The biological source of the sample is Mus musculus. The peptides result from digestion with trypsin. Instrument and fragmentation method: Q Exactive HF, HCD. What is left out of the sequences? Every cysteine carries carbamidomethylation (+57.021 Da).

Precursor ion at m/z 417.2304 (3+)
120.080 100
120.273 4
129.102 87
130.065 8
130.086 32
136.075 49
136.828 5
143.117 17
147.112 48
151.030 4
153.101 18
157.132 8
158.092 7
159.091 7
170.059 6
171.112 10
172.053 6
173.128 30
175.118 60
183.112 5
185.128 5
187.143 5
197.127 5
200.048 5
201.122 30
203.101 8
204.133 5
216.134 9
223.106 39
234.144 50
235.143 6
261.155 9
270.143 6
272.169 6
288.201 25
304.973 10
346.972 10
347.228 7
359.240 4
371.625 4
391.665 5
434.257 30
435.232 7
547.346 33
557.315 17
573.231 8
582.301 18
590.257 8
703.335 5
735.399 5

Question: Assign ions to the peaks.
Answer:
mz,ion
147.112,y1 +K
234.144,y2 +S
347.228,y3 +L
434.257,y4 +S
547.346,y5 +I
590.257,b5
703.335,b6 +I
129.102,y1-H2O
130.086,y1-NH3
216.134,y2-H2O
573.231,b5-NH3

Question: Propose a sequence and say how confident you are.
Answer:
1. KEMNSIISLSK | very strong